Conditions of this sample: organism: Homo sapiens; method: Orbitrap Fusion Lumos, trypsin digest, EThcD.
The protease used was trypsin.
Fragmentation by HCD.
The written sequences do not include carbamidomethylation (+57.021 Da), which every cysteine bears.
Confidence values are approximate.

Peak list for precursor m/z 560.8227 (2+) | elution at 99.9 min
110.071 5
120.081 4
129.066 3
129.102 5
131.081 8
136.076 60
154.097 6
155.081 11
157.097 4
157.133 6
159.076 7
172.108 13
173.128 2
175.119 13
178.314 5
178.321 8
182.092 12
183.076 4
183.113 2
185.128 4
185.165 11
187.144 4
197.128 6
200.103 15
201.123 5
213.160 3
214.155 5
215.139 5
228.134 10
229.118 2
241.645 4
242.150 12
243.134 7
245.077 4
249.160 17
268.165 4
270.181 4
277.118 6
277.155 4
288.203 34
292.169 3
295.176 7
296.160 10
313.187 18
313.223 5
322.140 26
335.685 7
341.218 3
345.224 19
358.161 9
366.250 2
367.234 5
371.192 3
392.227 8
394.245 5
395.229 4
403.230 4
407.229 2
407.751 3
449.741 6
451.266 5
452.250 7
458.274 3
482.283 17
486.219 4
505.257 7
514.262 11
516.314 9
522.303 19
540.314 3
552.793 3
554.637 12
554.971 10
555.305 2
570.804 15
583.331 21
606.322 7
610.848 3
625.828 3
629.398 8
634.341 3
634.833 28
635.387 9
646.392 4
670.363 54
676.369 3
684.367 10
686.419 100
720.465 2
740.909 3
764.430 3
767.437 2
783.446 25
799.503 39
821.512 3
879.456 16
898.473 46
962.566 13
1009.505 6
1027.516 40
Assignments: a2 = 131.081, Y immonium = 136.076, b2 = 159.076, y1 = 175.119, y2 = 288.203, b3 = 322.140, y3 = 403.230, y4 = 516.314, y5 = 629.398, y6 = 686.419, y7 = 799.503, y8 = 962.566
Best hit: SAYIGLIDLR [0.99]
Modified residues: none
Elemental formula: C51H85N13O15
Monoisotopic mass: 1119.6288 Da
Precursor error: +1.8 ppm
Explained intensity: 30%
Backbone bonds with an ion: 8 of 9
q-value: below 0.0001
Neutral mass: 1119.631 Da
Residues whose order the peaks leave open: S1-A2
Likely co-fragmented peptide: QALVGALEDLSTHGIR, charge 3, m/z 560.64; its peaks: b2 = 200.103, b3 = 313.187, y3 = 345.224, y4 = 482.283, b6 = 540.314, y5 = 583.331, y6 = 670.363, y7 = 783.446, y8 = 898.473, y9 = 1027.516